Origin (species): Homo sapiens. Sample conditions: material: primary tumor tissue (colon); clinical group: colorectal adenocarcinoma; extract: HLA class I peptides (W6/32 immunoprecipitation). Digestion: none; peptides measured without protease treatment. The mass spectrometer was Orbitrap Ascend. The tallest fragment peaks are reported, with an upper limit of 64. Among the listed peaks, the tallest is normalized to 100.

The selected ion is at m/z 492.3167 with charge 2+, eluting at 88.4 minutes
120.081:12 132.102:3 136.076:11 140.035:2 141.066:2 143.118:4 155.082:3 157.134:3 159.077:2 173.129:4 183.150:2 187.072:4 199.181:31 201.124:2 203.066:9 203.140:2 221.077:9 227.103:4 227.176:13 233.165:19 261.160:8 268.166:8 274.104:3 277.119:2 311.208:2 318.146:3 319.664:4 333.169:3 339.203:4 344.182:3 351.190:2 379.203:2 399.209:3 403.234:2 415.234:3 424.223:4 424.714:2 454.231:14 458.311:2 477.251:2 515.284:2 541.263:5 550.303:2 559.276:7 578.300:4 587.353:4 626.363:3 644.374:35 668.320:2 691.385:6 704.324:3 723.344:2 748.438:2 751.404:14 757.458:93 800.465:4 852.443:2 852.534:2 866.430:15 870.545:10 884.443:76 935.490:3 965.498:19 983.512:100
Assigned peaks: 132.102 [y1], 203.140 [y2], 458.311 [y4], 587.353 [y5], 644.374 [y6], 757.458 [y7], 870.545 [y8], 227.176 [b2], 852.534 [b8], 626.363 [y6-18], 199.181 [a2]
Interpretation: LLLGERVAL
Probability: 99%
Modifications: none; Formula: C45H82N12O12; Backbone bonds with an ion: 7 of 8; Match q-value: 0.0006; Source protein: Nicotinate-nucleotide pyrophosphorylase [carboxylating] (QPRT, Q15274); Residues whose order the peaks leave open: R6-V7